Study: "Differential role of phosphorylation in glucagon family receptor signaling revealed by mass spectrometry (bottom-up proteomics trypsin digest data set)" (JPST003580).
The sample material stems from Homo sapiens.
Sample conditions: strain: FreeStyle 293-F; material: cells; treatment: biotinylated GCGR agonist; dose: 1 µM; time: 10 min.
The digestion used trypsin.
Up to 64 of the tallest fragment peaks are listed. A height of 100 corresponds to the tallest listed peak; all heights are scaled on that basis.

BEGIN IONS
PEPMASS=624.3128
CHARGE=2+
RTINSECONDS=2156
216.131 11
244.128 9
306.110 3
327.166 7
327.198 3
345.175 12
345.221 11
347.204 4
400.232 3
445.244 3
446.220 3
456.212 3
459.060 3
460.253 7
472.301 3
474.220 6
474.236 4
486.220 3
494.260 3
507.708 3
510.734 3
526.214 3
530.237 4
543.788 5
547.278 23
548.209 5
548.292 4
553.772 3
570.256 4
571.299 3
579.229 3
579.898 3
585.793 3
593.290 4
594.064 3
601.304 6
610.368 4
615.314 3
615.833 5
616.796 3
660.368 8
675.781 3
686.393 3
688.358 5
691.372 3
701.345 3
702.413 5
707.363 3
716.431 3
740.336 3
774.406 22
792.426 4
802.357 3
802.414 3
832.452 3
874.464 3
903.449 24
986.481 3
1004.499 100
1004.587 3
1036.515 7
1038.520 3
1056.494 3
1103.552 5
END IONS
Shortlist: {"[+57.0215]-SVTENLSDGLR": "75%", "something else": "25%"}
Precursor neutral mass: 1246.611 Da
Annotation: {"216.131": "a(2)", "244.128": "b(2)", "327.166": "b(3)-H2O", "345.175": "b(3)", "345.221": "y(3)", "446.220": "a(4)", "456.212": "b(4)-H2O", "460.253": "y(4)", "474.220": "b(4)", "547.278": "y(5)", "570.256": "b(5)-H2O", "615.314": "precursor-H2O^2+", "660.368": "y(6)", "701.345": "b(6)", "774.406": "y(7)", "903.449": "y(8)", "986.481": "y(9)-H2O", "1004.499": "y(9)", "1056.494": "b(10)-NH3", "1103.552": "y(10)"}